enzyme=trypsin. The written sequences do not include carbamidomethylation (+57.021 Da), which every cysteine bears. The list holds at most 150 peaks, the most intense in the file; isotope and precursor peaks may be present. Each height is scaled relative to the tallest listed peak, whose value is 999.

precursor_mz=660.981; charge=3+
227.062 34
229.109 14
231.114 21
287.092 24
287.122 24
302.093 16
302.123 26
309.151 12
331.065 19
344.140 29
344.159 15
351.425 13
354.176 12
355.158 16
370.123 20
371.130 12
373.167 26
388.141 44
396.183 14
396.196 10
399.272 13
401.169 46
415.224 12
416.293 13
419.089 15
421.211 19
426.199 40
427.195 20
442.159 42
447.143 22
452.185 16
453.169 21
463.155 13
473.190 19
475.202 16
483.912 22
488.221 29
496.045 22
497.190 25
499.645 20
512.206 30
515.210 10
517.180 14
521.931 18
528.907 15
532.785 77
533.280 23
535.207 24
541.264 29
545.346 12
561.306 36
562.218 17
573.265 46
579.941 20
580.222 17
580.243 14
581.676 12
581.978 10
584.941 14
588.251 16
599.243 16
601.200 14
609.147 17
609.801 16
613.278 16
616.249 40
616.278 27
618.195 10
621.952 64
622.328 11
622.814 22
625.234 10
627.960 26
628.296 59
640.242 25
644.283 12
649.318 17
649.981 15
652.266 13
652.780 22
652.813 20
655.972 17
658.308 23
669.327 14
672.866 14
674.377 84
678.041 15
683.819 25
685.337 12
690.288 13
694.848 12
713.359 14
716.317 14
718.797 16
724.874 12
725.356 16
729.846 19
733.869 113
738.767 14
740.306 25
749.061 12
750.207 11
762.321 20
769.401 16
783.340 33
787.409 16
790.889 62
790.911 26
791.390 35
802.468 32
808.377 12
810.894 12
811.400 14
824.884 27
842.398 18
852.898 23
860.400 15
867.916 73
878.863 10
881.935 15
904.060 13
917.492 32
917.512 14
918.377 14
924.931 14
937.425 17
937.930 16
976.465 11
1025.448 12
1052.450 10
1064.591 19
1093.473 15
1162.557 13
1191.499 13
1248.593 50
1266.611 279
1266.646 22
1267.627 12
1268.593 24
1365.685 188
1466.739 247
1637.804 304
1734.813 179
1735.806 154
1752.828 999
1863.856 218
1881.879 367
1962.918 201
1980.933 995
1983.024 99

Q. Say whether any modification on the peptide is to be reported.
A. None.

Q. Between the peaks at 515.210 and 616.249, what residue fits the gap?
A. That is a gap of 101.039, so it matches threonine (T) (residue mass 101.048).

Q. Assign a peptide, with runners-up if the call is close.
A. {"VEDGNTVSDFDKEEIKR": "confident"}

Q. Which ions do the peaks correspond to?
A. y15 1752.828, p 1980.933, y16 1881.879, y14 1637.804, y12 1466.739, y16-H2O 1863.856, y11 1365.685, y15-H2O 1734.813, y15-H2O iso1 1735.806, y12++ 733.869, y5 674.377, y8++ 532.785, y15-H2O++ 867.916, y13++ 790.889, y10-H2O 1248.593, b4 401.169, internal DGNT 388.141, b6 616.249, y13++ iso1 791.390, b14++ 783.340, y6 802.468, y7 917.492, b3 344.140, a4 373.167, y16+++ 627.960, b5-H2O 497.190, y10 1266.646, y8 1064.591, internal EDG 302.093, b13++ 718.797, y12-NH3++ 725.356, y14-NH3++ iso1 811.400, y3-NH3 399.272, y3 416.293, y9-NH3 1162.557, y12-H2O++ 724.874, y14-NH3++ 810.894, y4 545.346, b5 515.210